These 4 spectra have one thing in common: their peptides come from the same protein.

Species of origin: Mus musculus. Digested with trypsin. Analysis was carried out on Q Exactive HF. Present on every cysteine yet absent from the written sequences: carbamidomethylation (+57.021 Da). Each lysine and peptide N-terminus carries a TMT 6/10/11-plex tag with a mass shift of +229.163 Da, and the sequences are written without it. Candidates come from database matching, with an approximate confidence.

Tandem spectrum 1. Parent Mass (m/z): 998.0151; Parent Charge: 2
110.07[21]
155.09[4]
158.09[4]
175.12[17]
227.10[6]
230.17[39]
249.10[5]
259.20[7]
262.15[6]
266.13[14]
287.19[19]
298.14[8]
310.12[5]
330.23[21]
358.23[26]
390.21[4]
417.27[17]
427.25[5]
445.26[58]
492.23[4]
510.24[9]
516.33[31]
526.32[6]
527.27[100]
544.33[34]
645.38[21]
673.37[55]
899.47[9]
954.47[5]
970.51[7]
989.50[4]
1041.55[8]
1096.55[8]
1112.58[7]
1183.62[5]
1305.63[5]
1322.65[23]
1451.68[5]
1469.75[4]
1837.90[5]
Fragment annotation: y1 +R = 175.12, y2 +S = 262.15, y3 +Q = 390.21, y4 +H = 527.27, y9 = 954.47, y11 +AA = 1096.55, y13 +PE = 1322.65, y14 +E = 1451.68, b1 +G = 287.19, b2 +A = 358.23, b3 +S = 445.26, b4 +V = 544.33, b5 +E = 673.37, b7 +PE = 899.47, b8 +A = 970.51, b9 +A = 1041.55, b10 +A = 1112.58, b11 +A = 1183.62, y1-NH3 = 158.09, y4-NH3 = 510.24, y13-NH3 = 1305.63, b3-H2O = 427.25, b4-H2O = 526.32, a1 = 259.20, a2 = 330.23, a3 = 417.27, a4 = 516.33, a5 = 645.38, precursor-NH3++ = 989.50, EP internal = 227.10, HQ internal = 266.13, PEA internal = 298.14, GDH internal = 310.12, immonium H = 110.07, intact tag = 230.17
Call: GASVEPEAAAALGDHQSR (confident)

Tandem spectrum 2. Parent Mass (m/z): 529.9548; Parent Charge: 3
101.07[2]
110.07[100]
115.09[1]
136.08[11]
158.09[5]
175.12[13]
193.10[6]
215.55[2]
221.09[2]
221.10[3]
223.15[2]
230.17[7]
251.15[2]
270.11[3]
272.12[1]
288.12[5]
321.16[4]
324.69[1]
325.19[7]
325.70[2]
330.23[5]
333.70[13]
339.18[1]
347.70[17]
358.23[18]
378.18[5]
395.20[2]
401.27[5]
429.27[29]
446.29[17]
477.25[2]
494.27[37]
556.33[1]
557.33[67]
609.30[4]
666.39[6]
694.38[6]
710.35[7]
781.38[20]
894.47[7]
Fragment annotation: y1 +R = 175.12, y3 +GY = 395.20, y4 +V = 494.27, y5 +D = 609.30, y6 +T = 710.35, y7 +A = 781.38, y8 +L = 894.47, b1 +Q = 358.23, b2 +A = 429.27, b3 +Q = 557.33, b4 +H = 694.38, b4++ = 347.70, y1-NH3 = 158.09, y2-NH3 = 321.16, y3-NH3 = 378.18, y4-NH3 = 477.25, b4-NH3++ = 339.18, a1 = 330.23, a2 = 401.27, a4 = 666.39, GY-CO internal = 193.10, GY internal = 221.09, HL-CO internal = 223.15, HL internal = 251.15, ATD-H2O internal = 270.11, DVG internal = 272.12, ATD internal = 288.12, immonium Q = 101.07, immonium H = 110.07, immonium Y = 136.08, intact tag = 230.17
Call: QAQHLATDVGYR (confident)

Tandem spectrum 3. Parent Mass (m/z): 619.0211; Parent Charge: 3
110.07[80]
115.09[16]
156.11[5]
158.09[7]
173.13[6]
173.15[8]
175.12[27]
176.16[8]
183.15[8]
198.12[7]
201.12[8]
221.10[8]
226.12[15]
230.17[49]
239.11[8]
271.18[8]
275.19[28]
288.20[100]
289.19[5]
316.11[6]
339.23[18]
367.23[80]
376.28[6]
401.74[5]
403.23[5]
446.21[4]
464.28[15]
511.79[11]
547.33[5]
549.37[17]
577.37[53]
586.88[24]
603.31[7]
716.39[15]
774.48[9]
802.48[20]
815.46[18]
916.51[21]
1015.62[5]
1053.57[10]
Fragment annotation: y1 +R = 175.12, y2 +L = 288.20, y3 +D = 403.23, y5 +AE = 603.31, y6 +L = 716.39, y7 +V = 815.46, y8 +T = 916.51, y9 +H = 1053.57, b1 +H = 367.23, b2 +P = 464.28, b3 +L = 577.37, b3++ = 289.19, b5 +PQ = 802.48, b5++ = 401.74, y1-NH3 = 158.09, y2-NH3 = 271.18, b7-H2O++ = 511.79, a1 = 339.23, a3 = 549.37, a5 = 774.48, TV-CO internal = 173.13, PQ-CO internal = 198.12, TV internal = 201.12, HT-H2O internal = 221.10, PQ internal = 226.12, HT internal = 239.11, AED internal = 316.11, immonium H = 110.07, intact tag = 230.17
Call: HPLPQHTVLAEDLR (confident)

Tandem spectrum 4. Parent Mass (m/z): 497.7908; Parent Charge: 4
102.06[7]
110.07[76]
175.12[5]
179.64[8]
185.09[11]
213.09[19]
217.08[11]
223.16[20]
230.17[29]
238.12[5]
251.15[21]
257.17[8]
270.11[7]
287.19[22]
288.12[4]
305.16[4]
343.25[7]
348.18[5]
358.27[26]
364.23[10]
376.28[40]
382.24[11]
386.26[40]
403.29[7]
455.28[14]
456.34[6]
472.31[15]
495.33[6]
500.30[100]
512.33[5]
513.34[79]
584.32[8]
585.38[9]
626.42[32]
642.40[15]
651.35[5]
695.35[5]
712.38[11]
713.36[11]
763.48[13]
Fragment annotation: y1 +K = 376.28, y2 +H = 513.34, y2++ = 257.17, y3 +I = 626.42, y4 +H = 763.48, y4++ = 382.24, y6++ +IL = 495.33, b1 +G = 287.19, b2 +V = 386.26, b3 +N = 500.30, b5 +PD = 712.38, b5-NH3 = 695.35, a2 = 358.27, a3 = 472.31, PD-CO internal = 185.09, PD internal = 213.09, SE internal = 217.08, LH-CO internal = 223.16, LH internal = 251.15, ASE-H2O internal = 270.11, ASE internal = 288.12, ILH internal = 364.23, immonium E = 102.06, immonium H = 110.07, intact tag = 230.17
Call: GVNPDASEILHIHK (confident)
Probably co-isolated: LLEGHEYVFR (3+, m/z 497.94): y1 = 175.12, b2 = 456.34, y4 = 584.32, b3 = 585.38, b4 = 642.40, y5 = 713.36

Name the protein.
Nebulin-related-anchoring protein (Nrap, Q80XB4).